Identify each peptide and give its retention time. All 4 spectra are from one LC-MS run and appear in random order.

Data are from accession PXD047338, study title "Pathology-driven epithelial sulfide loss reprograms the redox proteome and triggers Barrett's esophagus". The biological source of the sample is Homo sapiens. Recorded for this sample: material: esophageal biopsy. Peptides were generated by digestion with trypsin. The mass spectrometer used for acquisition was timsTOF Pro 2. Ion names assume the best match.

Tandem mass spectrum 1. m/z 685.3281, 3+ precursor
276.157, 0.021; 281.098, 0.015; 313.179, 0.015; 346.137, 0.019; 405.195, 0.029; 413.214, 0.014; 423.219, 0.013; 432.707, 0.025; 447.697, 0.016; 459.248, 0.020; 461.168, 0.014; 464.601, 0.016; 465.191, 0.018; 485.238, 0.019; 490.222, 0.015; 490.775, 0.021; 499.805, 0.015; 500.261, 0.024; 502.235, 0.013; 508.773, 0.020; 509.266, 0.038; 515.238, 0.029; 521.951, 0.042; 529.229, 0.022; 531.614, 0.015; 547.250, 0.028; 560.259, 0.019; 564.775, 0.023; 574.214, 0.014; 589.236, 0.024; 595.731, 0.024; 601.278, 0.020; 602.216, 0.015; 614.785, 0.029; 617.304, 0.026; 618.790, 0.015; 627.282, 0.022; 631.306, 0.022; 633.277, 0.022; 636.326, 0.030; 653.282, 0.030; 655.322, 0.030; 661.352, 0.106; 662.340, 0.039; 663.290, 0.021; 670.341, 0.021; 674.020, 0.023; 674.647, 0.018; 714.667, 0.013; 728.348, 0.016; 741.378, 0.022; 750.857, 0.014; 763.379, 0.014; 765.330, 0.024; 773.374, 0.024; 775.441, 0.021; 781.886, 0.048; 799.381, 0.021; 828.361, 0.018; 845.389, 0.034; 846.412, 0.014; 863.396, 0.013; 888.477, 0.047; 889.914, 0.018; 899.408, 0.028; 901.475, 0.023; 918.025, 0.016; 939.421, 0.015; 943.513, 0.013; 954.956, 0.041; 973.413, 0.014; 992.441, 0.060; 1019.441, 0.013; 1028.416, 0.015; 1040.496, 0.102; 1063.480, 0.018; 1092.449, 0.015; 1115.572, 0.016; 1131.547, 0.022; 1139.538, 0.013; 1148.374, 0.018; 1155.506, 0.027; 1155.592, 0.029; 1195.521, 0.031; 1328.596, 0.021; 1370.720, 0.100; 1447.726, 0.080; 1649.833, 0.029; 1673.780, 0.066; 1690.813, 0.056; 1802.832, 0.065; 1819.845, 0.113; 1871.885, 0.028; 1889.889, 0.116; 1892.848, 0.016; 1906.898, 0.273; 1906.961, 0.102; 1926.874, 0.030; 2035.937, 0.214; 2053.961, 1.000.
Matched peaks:
y2	276.16
y3	405.20
y6	661.35
y8	888.48
y9++	508.77
y10	1131.55
y13	1447.73
y15	1690.81
y16	1819.85
y17	1906.90
b16++	889.91
y9-NH3++	500.26
y15-NH3	1673.78
y16-NH3	1802.83
y17-NH3	1889.89
b3-H2O	346.14
b5-H2O	589.24
parent	2053.96
internal QNLG	413.21
Rank 1: FSEENSKTDQNLGKAEEK
How sure: near certain
RT: 20.4 min

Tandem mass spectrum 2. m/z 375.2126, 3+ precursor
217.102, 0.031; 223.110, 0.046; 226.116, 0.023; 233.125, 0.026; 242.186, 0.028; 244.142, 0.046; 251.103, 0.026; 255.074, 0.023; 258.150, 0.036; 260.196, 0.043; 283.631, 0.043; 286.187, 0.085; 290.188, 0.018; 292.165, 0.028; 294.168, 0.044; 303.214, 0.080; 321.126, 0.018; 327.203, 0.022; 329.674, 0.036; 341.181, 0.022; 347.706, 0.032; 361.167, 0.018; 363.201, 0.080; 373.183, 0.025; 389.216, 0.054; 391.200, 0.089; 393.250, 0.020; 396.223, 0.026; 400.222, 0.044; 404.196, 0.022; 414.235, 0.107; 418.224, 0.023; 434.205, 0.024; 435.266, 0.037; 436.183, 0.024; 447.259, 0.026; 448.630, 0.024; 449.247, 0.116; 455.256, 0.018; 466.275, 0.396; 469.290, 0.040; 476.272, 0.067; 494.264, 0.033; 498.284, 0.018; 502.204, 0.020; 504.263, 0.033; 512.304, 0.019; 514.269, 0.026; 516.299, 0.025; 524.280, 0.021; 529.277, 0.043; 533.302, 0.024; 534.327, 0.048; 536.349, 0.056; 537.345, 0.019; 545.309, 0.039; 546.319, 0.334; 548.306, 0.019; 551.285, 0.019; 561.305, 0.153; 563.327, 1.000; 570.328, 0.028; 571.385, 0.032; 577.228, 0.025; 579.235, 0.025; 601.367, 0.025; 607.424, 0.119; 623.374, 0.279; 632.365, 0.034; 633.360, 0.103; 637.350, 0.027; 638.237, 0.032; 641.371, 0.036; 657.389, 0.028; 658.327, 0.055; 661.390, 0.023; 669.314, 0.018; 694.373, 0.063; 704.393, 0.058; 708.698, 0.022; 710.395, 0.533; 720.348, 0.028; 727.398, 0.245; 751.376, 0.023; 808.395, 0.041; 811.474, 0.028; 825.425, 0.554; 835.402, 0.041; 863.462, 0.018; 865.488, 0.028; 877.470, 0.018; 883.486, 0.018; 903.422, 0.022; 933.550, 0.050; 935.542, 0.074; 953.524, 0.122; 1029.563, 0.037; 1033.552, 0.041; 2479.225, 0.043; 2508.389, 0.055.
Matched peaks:
y2	303.21
y3	466.28
y4	563.33
y5	710.40
y6	825.43
y7	953.52
b4	414.24
b5	561.31
y2-NH3	286.19
y3-NH3	449.25
y6-NH3	808.40
b4-H2O	396.22
internal LK	242.19
internal YK	292.17
internal PYK	389.22
internal KDF	391.20
Rank 1: GLKDFPYKR
How sure: near certain
RT: 32.5 min

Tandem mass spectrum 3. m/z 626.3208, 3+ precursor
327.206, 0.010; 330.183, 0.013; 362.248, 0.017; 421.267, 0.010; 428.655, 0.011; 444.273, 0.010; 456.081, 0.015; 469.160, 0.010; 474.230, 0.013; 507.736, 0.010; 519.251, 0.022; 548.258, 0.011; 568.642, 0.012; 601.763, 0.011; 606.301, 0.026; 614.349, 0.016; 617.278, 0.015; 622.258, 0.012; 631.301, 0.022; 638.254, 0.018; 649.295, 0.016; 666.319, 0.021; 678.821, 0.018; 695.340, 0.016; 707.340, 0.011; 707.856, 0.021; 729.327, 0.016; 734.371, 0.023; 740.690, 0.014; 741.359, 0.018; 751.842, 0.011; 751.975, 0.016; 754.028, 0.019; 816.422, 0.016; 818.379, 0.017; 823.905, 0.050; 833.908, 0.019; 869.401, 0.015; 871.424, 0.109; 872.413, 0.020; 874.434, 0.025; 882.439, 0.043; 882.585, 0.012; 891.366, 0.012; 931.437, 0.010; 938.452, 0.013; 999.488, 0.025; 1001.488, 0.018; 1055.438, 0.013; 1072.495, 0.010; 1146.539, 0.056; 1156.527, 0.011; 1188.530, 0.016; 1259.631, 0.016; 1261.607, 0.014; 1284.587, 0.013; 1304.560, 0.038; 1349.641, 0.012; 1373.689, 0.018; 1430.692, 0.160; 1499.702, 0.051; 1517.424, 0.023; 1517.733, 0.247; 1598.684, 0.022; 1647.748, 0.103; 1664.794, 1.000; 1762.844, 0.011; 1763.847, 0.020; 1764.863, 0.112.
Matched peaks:
y5	606.30
y6	734.37
y7	871.42
y8	999.49
y9	1146.54
y10	1259.63
y11	1373.69
y12	1430.69
y13	1517.73
y14	1664.79
y15	1763.85
y15++	882.44
y11-NH3++	678.82
y12-NH3++	707.34
y13-H2O	1499.70
y14-NH3	1647.75
y14-H2O++	823.91
Rank 1: IVFSGNLFQHQEDSKK
How sure: near certain
RT: 62.1 min

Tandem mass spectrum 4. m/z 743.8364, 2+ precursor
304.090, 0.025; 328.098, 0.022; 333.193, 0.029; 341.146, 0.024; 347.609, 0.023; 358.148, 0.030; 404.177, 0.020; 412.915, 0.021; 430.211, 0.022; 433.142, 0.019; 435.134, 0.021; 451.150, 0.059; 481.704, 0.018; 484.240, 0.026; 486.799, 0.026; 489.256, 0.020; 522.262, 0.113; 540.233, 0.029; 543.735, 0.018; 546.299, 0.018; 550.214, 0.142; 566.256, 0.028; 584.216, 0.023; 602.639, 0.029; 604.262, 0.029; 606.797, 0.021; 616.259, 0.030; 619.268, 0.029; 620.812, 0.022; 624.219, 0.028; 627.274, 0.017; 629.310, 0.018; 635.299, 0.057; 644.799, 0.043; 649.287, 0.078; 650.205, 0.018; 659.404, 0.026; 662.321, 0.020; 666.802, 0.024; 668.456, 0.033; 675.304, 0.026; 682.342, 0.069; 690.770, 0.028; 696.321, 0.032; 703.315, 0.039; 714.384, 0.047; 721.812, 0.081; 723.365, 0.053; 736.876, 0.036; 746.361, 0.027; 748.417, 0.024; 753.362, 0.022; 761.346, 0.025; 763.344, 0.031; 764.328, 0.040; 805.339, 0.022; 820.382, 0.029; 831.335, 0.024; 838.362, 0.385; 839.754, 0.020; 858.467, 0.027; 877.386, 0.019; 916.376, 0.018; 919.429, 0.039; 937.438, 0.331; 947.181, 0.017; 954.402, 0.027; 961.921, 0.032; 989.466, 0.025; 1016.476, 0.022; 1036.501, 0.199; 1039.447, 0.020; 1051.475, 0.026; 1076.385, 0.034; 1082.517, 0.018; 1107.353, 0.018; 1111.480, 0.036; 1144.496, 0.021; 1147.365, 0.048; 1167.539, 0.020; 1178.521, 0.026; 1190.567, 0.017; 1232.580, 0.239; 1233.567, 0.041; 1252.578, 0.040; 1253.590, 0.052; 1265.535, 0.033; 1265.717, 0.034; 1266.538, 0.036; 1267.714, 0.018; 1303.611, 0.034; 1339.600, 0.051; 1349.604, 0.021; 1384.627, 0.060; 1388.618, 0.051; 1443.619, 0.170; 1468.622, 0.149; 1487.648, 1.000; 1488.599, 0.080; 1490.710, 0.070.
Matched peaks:
y4	522.26
y7	838.36
y8	937.44
y9	1036.50
y11	1252.58
y12	1339.60
b4	451.15
b5	550.21
b6	649.29
b7	764.33
y8-H2O	919.43
b4-H2O	433.14
y11 13C	1253.59
Rank 1: M(ox)SSEVVDSNPYSR
How sure: very likely
RT: 31.2 min